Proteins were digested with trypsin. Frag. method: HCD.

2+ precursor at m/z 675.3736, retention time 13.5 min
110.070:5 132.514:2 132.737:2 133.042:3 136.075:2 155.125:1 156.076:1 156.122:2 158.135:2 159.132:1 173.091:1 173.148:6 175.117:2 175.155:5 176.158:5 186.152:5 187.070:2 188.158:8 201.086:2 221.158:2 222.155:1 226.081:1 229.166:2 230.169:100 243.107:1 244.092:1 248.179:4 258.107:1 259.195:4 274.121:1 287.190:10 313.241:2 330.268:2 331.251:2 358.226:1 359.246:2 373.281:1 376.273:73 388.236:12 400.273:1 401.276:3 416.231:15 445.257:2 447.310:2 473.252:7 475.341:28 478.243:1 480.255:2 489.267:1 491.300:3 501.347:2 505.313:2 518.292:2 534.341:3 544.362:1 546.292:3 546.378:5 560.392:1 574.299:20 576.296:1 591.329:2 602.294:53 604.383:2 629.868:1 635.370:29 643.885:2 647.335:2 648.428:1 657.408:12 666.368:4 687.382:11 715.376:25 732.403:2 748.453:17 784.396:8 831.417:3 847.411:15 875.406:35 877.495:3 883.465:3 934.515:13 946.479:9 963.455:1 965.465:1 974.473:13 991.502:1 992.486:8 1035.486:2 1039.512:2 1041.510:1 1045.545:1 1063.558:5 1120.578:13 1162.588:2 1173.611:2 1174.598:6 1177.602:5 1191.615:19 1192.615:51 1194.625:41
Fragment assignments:
  376.27 y1 +K[+229.1629]
  475.34 y2 +V
  635.37 y3 +C[+57.0215]
  748.45 y4 +I
  877.50 y5 +E
  934.52 y6 +G
  1063.56 y7 +E
  287.19 b1 +[+229.1629]-G
  416.23 b2 +E
  473.25 b3 +G
  602.29 b4 +E
  715.38 b5 +I
  875.41 b6 +C[+57.0215]
  974.47 b7 +V
  359.25 y1-NH3
  1045.55 y7-H2O
  259.20 a1
  388.24 a2
  445.26 a3
  574.30 a4
  687.38 a5
  847.41 a6
  946.48 a7
  666.37 prec-H2O(2+)
  187.07 internal EG
  274.12 internal IC[+57.0215]
  133.04 imm C(cam)
  230.17 tag ion
Proposed peptide: [+229.1629]-GEGEIC[+57.0215]VK[+229.1629] (0.99)
Modifications: a TMT 6/10/11-plex tag on the N-terminus, carbamidomethylation on C6 and a TMT 6/10/11-plex tag on K8 | Formula: C52[13C]8H102N12[15N]2O18S | Calculated mass: 1348.7426 Da | Precursor error: -7.4 ppm | Share of listed intensity explained: 63% | Cleavages seen: 7 of 7 | Order not fixed by the main ion series: none